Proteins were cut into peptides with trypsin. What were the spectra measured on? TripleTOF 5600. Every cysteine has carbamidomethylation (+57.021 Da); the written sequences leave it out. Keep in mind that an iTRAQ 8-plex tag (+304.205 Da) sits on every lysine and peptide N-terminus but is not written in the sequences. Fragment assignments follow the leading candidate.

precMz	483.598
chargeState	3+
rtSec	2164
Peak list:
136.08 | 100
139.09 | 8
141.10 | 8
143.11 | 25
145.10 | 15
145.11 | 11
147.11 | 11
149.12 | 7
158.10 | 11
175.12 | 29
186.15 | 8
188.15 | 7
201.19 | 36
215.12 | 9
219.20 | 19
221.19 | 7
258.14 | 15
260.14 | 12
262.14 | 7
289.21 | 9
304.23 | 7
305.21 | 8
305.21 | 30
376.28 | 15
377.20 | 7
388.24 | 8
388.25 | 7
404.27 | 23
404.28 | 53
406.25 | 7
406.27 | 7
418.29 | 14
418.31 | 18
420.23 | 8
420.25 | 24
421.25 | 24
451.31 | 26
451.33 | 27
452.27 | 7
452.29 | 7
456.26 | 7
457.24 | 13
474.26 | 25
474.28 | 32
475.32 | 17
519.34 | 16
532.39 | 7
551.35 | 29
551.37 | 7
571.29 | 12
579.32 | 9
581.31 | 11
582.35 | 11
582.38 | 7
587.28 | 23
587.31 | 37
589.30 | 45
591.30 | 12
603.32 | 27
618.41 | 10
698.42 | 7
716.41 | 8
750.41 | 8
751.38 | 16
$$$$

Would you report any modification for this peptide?
Negative.

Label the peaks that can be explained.
175.12 [y1 +R]; 474.28 [y4 +PTT]; 751.38 [y6 +YN]; 404.28 [b1 +V]; 551.35 [b2 +F]; 698.42 [b3 +F]; 456.26 [y4-H2O]; 457.24 [y4-NH3]; 571.29 [y5-NH3]; 376.28 [a1]; 136.08 [imm Y]

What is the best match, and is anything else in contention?
* VFFYNPTTR: 98%

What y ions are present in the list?
y1, y4 and y6.

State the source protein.
Transcription elongation regulator 1 (TCERG1, A0ABI7YSV4), residues 540 to 548.